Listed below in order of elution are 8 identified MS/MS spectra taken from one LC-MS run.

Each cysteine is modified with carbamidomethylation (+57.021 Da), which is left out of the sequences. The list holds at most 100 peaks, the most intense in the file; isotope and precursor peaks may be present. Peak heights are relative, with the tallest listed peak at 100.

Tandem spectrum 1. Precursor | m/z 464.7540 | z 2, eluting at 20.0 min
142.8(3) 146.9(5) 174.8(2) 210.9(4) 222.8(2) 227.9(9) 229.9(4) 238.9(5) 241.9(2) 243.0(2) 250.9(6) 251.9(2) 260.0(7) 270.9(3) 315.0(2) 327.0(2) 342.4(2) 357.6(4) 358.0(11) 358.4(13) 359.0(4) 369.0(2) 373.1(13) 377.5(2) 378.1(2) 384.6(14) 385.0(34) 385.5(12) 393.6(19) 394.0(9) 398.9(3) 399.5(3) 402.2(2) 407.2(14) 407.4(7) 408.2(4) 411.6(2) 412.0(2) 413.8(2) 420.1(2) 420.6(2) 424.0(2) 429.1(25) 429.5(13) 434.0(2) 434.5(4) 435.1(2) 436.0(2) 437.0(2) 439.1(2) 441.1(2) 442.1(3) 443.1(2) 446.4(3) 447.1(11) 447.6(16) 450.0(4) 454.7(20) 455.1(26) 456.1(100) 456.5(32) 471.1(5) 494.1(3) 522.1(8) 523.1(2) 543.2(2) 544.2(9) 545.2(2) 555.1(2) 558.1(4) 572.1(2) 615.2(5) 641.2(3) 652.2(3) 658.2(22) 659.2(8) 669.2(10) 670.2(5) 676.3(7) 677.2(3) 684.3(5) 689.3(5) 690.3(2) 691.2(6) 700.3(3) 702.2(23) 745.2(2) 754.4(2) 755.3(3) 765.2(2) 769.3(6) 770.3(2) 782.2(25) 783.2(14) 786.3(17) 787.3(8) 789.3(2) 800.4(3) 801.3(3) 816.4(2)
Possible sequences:
* AAQNHFLK (near certain, 99%)
Formula: C42H65N13O11; Calculated monoisotopic mass: 927.4926 Da; Share of listed intensity explained: 50%
Identified fragments:
* 146.9 = y1
* 260.0 = y2
* 385.0 = b4
* 393.6 = y6^2+
* 407.2 = y3
* 429.1 = y7^2+
* 456.1 = precursor-18^2+
* 456.5 = precursor-17^2+
* 522.1 = b5
* 523.1 = b5 isotope
* 544.2 = y4
* 545.2 = y4 isotope
* 652.2 = b6-17
* 658.2 = y5
* 659.2 = y5 isotope
* 669.2 = b6
* 670.2 = b6 isotope
* 769.3 = y6-17
* 770.3 = y6-17 isotope
* 782.2 = b7
* 783.2 = b7 isotope
* 786.3 = y6
* 787.3 = y6 isotope

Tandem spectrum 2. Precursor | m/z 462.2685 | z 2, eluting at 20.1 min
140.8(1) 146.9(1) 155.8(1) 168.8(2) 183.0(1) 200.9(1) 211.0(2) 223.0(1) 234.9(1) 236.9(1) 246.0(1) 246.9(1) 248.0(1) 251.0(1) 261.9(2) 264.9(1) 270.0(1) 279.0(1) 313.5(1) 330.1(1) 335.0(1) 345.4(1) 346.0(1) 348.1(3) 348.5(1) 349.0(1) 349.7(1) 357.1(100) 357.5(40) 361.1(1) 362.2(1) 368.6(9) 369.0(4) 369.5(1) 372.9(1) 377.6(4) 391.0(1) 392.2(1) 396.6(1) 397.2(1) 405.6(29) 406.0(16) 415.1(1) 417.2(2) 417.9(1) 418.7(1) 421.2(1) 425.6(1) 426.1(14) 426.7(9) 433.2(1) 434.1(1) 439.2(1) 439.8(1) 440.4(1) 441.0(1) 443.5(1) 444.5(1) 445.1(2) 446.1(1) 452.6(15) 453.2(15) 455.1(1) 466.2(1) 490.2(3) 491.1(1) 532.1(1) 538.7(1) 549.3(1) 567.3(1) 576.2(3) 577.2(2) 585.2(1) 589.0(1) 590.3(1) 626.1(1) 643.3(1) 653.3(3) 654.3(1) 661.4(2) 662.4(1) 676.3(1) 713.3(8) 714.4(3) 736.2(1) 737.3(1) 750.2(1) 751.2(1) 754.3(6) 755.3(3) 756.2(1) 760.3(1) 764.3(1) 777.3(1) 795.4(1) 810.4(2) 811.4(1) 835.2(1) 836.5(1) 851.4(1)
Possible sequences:
* IPHIQSTK (very likely, 90%)
Formula: C41H70N12O12; Calculated monoisotopic mass: 922.5236 Da; Share of listed intensity explained: 46%
Identified fragments:
* 348.1 = b3
* 357.1 = y6^2+
* 405.6 = y7^2+
* 445.1 = y4-18
* 453.2 = precursor-18^2+
* 576.2 = y5
* 713.3 = y6
* 714.4 = y6 isotope

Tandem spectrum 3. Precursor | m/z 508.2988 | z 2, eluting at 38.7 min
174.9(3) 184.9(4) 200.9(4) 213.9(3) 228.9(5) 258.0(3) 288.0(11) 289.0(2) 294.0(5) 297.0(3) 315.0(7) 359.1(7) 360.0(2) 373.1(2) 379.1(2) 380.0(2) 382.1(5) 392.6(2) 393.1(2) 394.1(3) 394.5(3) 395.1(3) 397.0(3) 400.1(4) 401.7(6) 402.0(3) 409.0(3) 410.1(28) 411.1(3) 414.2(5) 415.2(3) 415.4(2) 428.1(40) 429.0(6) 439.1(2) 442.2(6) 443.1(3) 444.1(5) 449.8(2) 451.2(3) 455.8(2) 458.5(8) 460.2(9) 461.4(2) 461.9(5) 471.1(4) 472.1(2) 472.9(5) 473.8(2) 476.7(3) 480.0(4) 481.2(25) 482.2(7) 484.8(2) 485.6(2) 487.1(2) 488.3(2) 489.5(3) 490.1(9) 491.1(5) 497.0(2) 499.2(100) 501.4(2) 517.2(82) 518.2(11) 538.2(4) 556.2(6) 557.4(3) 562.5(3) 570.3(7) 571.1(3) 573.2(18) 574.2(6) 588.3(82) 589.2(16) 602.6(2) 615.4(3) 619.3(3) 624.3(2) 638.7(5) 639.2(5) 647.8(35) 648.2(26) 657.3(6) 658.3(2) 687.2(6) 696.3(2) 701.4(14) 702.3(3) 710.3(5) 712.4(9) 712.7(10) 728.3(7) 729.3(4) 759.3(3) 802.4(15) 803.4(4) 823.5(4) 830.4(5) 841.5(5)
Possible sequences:
* GGVTIAGTAIR (near certain, 99%)
Formula: C43H78N14O14; Calculated monoisotopic mass: 1014.5822 Da; Share of listed intensity explained: 51%
Identified fragments:
* 288.0 = y2
* 297.0 = b4-18
* 315.0 = b4
* 359.1 = y3
* 360.0 = y3 isotope
* 410.1 = b5-18
* 411.1 = b5-18 isotope
* 428.1 = b5
* 429.0 = b5 isotope
* 460.2 = y4
* 481.2 = b6-18
* 482.2 = b6-18 isotope
* 517.2 = y5
* 518.2 = y5 isotope
* 538.2 = b7-18
* 556.2 = b7
* 570.3 = y6-18
* 571.1 = y6-18 isotope
* 588.3 = y6
* 589.2 = y6 isotope
* 639.2 = b8-18
* 657.3 = b8
* 658.3 = b8 isotope
* 701.4 = y7
* 702.3 = y7 isotope
* 710.3 = b9-18
* 728.3 = b9
* 729.3 = b9 isotope
* 802.4 = y8
* 803.4 = y8 isotope
* 841.5 = b10

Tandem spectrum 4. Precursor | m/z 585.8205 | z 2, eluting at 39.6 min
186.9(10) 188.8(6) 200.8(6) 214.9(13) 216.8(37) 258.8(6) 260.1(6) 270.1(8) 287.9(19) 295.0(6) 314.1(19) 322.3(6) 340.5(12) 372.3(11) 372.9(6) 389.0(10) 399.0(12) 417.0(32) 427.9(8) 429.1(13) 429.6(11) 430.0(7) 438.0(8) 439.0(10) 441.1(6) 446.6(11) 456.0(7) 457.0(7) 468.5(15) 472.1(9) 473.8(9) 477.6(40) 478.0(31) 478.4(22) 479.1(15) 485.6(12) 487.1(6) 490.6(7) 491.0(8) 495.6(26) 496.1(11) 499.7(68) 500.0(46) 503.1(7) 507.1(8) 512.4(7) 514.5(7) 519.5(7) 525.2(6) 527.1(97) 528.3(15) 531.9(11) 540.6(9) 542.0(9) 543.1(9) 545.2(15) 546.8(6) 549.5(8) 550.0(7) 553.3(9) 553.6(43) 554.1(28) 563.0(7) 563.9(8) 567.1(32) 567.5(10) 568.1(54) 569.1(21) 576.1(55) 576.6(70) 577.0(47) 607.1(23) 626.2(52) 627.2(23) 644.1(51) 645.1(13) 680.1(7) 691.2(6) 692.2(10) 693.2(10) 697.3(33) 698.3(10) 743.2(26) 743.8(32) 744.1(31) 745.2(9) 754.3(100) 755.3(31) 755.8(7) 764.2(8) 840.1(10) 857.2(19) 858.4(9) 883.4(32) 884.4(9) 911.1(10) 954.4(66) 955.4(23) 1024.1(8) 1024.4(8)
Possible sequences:
* SEAEGAVPVALK (near certain, 99%)
Formula: C51H87N13O18; Calculated monoisotopic mass: 1169.6292 Da; Share of listed intensity explained: 43%
Identified fragments:
* 216.8 = b2
* 260.1 = y2
* 287.9 = b3
* 314.1 = y3-17 or y6^2+
* 389.0 = a4
* 399.0 = b4-18
* 417.0 = b4
* 456.0 = b5-18
* 457.0 = b5-17
* 477.6 = y10^2+
* 527.1 = y5
* 528.3 = y5 isotope
* 545.2 = b6
* 576.6 = precursor-18^2+
* 626.2 = y6
* 627.2 = y6 isotope
* 644.1 = b7
* 645.1 = b7 isotope
* 697.3 = y7
* 698.3 = y7 isotope
* 754.3 = y8
* 755.3 = y8 isotope
* 883.4 = y9
* 884.4 = y9 isotope
* 954.4 = y10
* 955.4 = y10 isotope
* 1024.4 = b11

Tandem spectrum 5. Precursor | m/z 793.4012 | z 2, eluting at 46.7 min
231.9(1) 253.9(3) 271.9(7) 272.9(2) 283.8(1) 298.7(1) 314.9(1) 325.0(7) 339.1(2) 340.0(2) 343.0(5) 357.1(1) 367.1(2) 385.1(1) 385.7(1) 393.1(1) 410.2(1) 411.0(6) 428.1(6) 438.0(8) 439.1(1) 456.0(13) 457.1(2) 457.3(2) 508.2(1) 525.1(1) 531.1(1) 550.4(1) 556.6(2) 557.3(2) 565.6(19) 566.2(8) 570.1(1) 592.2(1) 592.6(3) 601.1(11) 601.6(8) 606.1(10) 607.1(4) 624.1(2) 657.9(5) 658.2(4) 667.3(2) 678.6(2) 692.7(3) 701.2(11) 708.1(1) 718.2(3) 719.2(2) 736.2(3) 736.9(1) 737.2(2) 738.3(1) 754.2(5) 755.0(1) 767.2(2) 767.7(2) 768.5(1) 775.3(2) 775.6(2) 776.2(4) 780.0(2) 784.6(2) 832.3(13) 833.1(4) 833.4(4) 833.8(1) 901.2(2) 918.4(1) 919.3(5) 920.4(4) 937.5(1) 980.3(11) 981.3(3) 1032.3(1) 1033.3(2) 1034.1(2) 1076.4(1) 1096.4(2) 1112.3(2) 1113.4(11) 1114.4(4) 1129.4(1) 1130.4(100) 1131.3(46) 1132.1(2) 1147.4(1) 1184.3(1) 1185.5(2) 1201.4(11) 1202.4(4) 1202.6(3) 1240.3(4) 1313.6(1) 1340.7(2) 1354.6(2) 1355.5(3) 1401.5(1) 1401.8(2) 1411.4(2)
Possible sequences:
* AISLAPNSPEPYNGR (near certain, 99%)
Formula: C69H108N20O23; Calculated monoisotopic mass: 1584.7896 Da; Share of listed intensity explained: 69%
Identified fragments:
* 253.9 = b3-18
* 271.9 = b3
* 428.1 = a5
* 438.0 = b5-18
* 439.1 = b5-18 isotope
* 456.0 = b5
* 457.1 = b5 isotope
* 565.6 = y10^2+
* 601.1 = y11^2+
* 606.1 = y5
* 607.1 = y5 isotope
* 657.9 = y12^2+
* 701.2 = y13^2+
* 718.2 = y6-17
* 736.2 = b8-18
* 754.2 = b8
* 755.0 = b8 isotope
* 832.3 = y7
* 833.1 = y7 isotope
* 919.3 = y8
* 980.3 = b10
* 981.3 = b10 isotope
* 1033.3 = y9
* 1113.4 = y10-17
* 1114.4 = y10-17 isotope
* 1130.4 = y10
* 1131.3 = y10 isotope
* 1201.4 = y11
* 1202.4 = y11 isotope
* 1240.3 = b12
* 1411.4 = b14

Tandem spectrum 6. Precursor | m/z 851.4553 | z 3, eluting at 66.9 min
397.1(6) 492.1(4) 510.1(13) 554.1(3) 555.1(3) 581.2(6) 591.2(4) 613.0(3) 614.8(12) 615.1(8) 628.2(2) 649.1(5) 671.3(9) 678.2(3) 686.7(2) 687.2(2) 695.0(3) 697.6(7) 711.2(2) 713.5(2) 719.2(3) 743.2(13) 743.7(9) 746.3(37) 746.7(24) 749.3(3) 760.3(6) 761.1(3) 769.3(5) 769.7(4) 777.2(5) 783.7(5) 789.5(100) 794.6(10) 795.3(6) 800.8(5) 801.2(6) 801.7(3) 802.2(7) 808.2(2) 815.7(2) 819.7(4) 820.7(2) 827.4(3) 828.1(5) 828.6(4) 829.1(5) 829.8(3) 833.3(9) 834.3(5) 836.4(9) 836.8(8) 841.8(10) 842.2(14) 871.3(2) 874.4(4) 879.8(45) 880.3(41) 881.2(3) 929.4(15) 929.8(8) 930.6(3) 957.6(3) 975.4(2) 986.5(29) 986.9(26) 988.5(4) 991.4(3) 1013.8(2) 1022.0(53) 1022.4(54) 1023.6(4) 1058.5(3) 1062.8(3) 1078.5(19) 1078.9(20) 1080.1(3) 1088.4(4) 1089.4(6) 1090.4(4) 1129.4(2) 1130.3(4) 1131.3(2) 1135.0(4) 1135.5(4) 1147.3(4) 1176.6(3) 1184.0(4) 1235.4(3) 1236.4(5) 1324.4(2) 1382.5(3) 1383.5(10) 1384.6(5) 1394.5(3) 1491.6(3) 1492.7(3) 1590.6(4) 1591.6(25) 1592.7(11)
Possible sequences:
* ADPLLANVSADGSLPRPELQVHPR (near certain, 99%)
Formula: C111H182N34O35; Calculated monoisotopic mass: 2551.3507 Da; Share of listed intensity explained: 36%
Identified fragments:
* 397.1 = b4
* 510.1 = b5
* 671.3 = y11^2+
* 743.2 = y13^2+
* 749.3 = y6
* 789.5 = b16^2+
* 794.6 = b8
* 836.4 = y15^2+
* 879.8 = y16^2+
* 929.4 = y17^2+
* 957.6 = y8-18
* 986.5 = y18^2+
* 1022.4 = y19^2+
* 1078.9 = y20^2+

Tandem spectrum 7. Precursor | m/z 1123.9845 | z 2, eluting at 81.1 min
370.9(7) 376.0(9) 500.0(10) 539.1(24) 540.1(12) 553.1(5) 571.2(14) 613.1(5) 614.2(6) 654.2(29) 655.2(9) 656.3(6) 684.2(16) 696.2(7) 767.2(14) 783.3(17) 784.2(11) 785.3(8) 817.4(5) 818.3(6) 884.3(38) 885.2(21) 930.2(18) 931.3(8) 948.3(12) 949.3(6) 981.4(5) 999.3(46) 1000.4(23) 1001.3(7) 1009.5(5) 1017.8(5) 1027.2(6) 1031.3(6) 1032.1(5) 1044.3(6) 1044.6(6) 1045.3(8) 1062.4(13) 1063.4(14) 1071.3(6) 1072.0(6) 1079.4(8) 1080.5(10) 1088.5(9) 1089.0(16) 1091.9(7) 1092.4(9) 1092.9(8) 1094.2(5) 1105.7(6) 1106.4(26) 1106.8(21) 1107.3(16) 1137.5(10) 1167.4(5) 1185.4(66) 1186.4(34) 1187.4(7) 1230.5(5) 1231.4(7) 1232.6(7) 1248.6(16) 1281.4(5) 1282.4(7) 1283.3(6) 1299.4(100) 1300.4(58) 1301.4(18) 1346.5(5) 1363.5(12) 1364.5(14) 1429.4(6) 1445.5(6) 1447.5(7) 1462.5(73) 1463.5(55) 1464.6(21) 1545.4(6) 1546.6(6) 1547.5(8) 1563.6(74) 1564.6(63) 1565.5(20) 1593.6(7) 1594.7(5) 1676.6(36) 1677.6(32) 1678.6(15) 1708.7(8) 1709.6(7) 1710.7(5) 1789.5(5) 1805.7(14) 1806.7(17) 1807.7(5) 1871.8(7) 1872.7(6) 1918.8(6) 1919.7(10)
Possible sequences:
* APCLELTYNWDTEDYSGGR (near certain, 99%)
Formula: C97H139N25O35S; Calculated monoisotopic mass: 2245.9586 Da; Share of listed intensity explained: 73%
Identified fragments:
* 376.0 = y4
* 500.0 = y9^2+
* 539.1 = y5
* 553.1 = b5-18
* 571.2 = b5
* 654.2 = y6
* 655.2 = y6 isotope
* 684.2 = b6
* 767.2 = b7-18
* 783.3 = y7
* 784.2 = y7 isotope
* 785.3 = b7
* 884.3 = y8
* 885.2 = y8 isotope
* 930.2 = b8-18
* 931.3 = b8-18 isotope
* 948.3 = b8
* 949.3 = b8 isotope
* 981.4 = y9-18
* 999.3 = y9
* 1000.4 = y9 isotope
* 1045.3 = b9-17
* 1062.4 = b9
* 1088.5 = y18^2+
* 1167.4 = y10-18
* 1185.4 = y10
* 1186.4 = y10 isotope
* 1230.5 = b10-18
* 1231.4 = b10-17
* 1232.6 = b10-17 isotope
* 1248.6 = b10
* 1281.4 = y11-18
* 1282.4 = y11-17
* 1283.3 = y11-17 isotope
* 1299.4 = y11
* 1300.4 = y11 isotope
* 1346.5 = b11-17
* 1363.5 = b11
* 1445.5 = y12-17
* 1447.5 = b12-17
* 1462.5 = y12
* 1463.5 = y12 isotope
* 1563.6 = y13
* 1564.6 = y13 isotope
* 1593.6 = b13
* 1594.7 = b13 isotope
* 1676.6 = y14
* 1677.6 = y14 isotope
* 1708.7 = b14
* 1709.6 = b14 isotope
* 1805.7 = y15
* 1806.7 = y15 isotope
* 1871.8 = b15
* 1872.7 = b15 isotope
* 1918.8 = y16

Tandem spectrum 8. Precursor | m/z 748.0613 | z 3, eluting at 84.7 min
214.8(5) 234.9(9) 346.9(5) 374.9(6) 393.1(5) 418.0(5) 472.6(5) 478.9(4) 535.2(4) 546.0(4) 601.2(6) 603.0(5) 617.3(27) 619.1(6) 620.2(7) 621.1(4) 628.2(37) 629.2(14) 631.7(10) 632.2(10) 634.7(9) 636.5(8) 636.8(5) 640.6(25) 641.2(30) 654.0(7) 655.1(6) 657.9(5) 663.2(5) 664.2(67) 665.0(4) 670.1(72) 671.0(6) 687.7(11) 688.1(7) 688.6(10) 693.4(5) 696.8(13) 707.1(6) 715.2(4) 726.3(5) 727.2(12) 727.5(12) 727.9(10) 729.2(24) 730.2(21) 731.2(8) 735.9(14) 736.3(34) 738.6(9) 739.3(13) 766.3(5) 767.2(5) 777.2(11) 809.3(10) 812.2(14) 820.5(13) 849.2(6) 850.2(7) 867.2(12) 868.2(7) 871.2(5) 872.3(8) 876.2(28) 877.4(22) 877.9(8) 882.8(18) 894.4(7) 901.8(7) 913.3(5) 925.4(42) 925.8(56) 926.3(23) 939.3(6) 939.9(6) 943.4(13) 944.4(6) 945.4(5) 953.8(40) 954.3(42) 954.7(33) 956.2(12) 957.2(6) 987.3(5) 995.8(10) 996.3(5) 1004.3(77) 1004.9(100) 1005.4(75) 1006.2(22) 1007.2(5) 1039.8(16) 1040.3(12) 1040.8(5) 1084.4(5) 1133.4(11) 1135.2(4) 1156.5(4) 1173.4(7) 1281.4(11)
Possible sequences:
* YATGPISQILELGSGTGIHAEK (near certain, 99%)
Formula: C99H160N26O33; Calculated monoisotopic mass: 2241.1641 Da; Share of listed intensity explained: 22%
Identified fragments:
* 393.1 = b4
* 535.2 = y11^2+
* 636.5 = y19^3+ or y6-18
* 670.1 = y20^3+
* 777.2 = y15^2+
* 820.5 = y16^2+
* 925.8 = y18^2+
* 954.3 = y19^2+
* 995.8 = y20-18^2+
* 1004.9 = y20^2+
* 1040.3 = y21^2+

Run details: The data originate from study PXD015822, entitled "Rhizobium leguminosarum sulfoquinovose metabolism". Organism: Rhizobium cf. leguminosarum. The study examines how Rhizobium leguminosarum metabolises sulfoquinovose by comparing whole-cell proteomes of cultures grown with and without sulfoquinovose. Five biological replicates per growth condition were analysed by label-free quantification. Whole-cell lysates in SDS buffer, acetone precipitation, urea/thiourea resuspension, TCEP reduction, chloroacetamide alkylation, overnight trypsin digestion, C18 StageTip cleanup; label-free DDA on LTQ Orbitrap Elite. Experimental condition: material: whole cell lysate; treatment: sulfoquinovose. Proteolysis was carried out with trypsin. The instrument in this experiment was LTQ Orbitrap Elite; ions were fragmented by CID. MS2 resolution: low (0.5 m/z tolerance).